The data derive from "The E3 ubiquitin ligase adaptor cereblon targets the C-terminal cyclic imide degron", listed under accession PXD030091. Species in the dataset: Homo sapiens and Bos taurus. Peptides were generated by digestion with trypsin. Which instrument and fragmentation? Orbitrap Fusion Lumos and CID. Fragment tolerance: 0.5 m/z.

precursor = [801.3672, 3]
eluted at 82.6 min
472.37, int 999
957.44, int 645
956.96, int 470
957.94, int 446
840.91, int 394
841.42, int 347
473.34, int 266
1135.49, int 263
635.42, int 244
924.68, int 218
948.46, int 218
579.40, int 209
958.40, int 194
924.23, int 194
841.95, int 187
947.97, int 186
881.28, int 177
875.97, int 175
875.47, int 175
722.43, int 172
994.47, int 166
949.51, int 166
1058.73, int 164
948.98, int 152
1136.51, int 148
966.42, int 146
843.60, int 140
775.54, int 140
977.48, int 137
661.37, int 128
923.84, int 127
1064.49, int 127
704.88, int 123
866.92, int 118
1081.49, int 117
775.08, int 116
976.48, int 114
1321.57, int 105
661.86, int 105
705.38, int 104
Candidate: [+229.1629]-GEYPSWDAWSGNTSYPAER
Confidence: secure
Mods: a TMT 6/10/11-plex tag on the N-terminus
Molecular formula: C105[13C]4H149N26[15N]O35
Cleavages seen: 8 of 18
Protein match: Beta-crystallin A4 (CRYBA4, P11842)
Ion assignments: [(472.37, "y4"), (473.34, "y4 isotope"), (579.40, "b3"), (635.42, "y5"), (704.88, "b10 2+"), (722.43, "y6"), (840.91, "b13 2+"), (875.47, "b14-H2O 2+"), (956.96, "b15-H2O 2+"), (976.48, "y9-H2O"), (977.48, "y9-NH3"), (994.47, "y9"), (1058.73, "y18 2+"), (1064.49, "b7 or y10-NH3"), (1081.49, "y10"), (1135.49, "b8"), (1136.51, "b8 isotope"), (1321.57, "b9")]